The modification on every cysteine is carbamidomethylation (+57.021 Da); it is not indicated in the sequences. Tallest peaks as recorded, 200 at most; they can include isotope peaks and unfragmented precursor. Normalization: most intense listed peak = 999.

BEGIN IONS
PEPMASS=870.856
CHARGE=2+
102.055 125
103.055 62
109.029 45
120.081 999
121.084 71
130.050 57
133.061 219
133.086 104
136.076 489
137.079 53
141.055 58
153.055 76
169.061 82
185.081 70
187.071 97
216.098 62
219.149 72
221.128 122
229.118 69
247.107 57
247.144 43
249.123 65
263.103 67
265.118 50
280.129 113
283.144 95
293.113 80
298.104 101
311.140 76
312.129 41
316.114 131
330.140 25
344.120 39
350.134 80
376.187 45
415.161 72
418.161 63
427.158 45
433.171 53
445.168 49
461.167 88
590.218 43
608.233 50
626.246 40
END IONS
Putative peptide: EGEYFVEYDGGNTFN (85%)
Modifications: none | Chemical formula: C78H101N17O29 | Calculated mass: 1739.6951 Da | Backbone bonds with an ion: 5 of 14 | Protein match: Alpha-2u globulin (Q9JJI0) | Protein positions: 96-110 | Organism: Rattus norvegicus | Measured neutral mass: 1739.697 Da
Peak identities: y1 at 133.06; y2 at 280.13; b2 at 187.07; b3 at 316.11; b5 at 626.25; y2-NH3 at 263.10; b2-H2O at 169.06; b3-H2O at 298.10; b4-H2O at 461.17; b5-H2O at 608.23; a1 at 102.06; internal-NT at 216.10; internal-FV-CO at 219.15; internal-TF-CO at 221.13; internal-VE at 229.12; internal-FV at 247.14; internal-TF at 249.12; internal-EY-CO at 265.12; internal-YF-CO at 283.14; internal-EY at 293.11; internal-YF at 311.14; internal-GGNT at 330.14; internal-DGGN at 344.12; internal-GEY at 350.13; internal-FVE at 376.19; immonium F at 120.08; immonium Y at 136.08; immonium F M+1 at 121.08; immonium Y M+1 at 137.08

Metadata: Species sampled: Rattus norvegicus. Peptides were generated by digestion with trypsin.